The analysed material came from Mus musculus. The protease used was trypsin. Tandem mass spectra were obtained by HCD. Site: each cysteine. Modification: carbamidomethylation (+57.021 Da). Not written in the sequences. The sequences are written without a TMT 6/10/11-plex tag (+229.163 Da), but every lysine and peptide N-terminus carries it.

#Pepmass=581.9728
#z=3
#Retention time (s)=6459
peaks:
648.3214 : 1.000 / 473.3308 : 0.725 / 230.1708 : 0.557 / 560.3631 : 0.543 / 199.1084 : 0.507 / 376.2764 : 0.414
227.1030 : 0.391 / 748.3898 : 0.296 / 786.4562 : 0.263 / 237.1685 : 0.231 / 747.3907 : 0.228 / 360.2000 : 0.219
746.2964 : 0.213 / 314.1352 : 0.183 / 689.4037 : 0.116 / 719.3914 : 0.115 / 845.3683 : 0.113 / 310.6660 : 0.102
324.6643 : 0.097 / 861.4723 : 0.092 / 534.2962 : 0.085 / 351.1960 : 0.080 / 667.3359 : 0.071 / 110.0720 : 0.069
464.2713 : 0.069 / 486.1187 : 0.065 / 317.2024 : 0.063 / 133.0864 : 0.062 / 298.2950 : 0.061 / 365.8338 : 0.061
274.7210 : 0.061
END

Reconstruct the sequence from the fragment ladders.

Precursor m/z = 581.9728, charge = 3+, neutral mass = 1742.897 Da.

y series, C-terminal residue first, counted from water plus a proton (19.018):
y1 376.2764: +357.2586 = K(+229.16)
y2 473.3308: +97.0544 = P
y3 560.3631: +87.0323 = S
y4 689.4037: +129.0406 = E
y5 786.4562: +97.0525 = P
Spacing between the final y ion and MH+: 957.45 = an unresolved gap

We read the b series from the N-terminus, starting from a proton (1.007):
b1 317.2024: +316.1951 = S with the terminal +229.16
b2 464.2713: +147.0689 = F
b ion 746.2964: +282.0251 = an unresolved gap
b ion 845.3683: +99.0719 = V

Between the cleavages of b 845.3683 and y 786.4562, by the precursor mass: 113.09 = L/I

From these steps alone: SF[gap 282.0251]VLPESPK. Each L may be isoleucine.

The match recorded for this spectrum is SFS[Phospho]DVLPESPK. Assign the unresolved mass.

The gap of 282.0251 is S[Phospho]D, calculated 282.025.
The whole peptide comes to 1742.890 Da, against 1742.897 measured.

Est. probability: 0.99
Annotation: 648.32: b4-H3PO4, 473.33: y2, 230.17: intact tag, 560.36: y3, 199.11: internal PE-CO, 376.28: y1, 227.10: internal PE, 786.46: y5, 237.17: y2 2+, 747.39: b5-H3PO4, 746.30: b4, 314.14: internal PES, 689.40: y4, 845.37: b5, 464.27: b2, 317.20: b1